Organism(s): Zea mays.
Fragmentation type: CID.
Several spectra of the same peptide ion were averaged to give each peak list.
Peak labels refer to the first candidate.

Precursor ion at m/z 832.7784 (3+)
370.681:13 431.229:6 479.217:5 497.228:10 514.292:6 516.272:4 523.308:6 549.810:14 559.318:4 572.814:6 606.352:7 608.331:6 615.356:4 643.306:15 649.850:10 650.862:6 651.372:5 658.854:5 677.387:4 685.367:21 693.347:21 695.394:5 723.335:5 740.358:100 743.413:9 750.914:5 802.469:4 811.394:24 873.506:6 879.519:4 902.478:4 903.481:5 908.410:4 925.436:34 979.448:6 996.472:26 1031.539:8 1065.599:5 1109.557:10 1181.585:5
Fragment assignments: 370.68 -> y6^2+, 431.23 -> y3, 479.22 -> b5-H2O, 497.23 -> b5, 643.31 -> y5, 693.35 -> b7, 723.34 -> y6-NH3, 740.36 -> y6, 811.39 -> y7, 902.48 -> y18^2+, 903.48 -> b9, 908.41 -> y8-NH3, 925.44 -> y8, 979.45 -> y9-NH3, 996.47 -> y9, 1031.54 -> b11, 1109.56 -> y10
Peptide matches:
  EAAPQPVPIGALATALANAPPDQQR: highly likely
Mods: none; Molecular formula: C109H178N32O35; Order taken from the database: E1-Q5, P6-V7, P8-I9, G10-A11, L12-A15, P21-D22, Q23-R25